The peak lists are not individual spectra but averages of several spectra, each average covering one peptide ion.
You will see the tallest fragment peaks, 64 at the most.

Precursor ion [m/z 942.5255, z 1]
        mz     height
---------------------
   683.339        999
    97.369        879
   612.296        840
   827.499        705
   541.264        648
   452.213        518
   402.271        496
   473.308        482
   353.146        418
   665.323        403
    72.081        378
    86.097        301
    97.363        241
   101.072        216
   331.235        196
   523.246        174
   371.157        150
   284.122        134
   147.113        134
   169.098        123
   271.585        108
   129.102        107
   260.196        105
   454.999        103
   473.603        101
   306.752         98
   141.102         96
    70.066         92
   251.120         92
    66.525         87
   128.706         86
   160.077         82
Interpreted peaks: 147.113 is y(1) +K, 260.196 is y(2) +I, 331.235 is y(3) +A, 402.271 is y(4) +A, 473.308 is y(5) +A, 827.499 is y(9), 284.122 is b(3) +DPA, 371.157 is b(4) +S, 541.264 is b(6) +VA, 612.296 is b(7) +A, 683.339 is b(8) +A, 129.102 is y(1)-H2O, 452.213 is b(5)-H2O, 523.246 is b(6)-H2O, 665.323 is b(8)-H2O, 141.102 is internal PA-CO, 169.098 is internal PA, 70.066 is imm. P, 72.081 is imm. V, 86.097 is imm. L/I
Leading candidate: DPASVAAAIK
Estimated probability: 99%
Modified residues: none | Theoretical neutral mass: 941.5182 Da | Intensity explained: 74% | Bonds covered: 8 of 9 | Residues the ladder does not order: P2-A3

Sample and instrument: Organism of origin: Escherichia coli. The spectra were recorded with HCD fragmentation.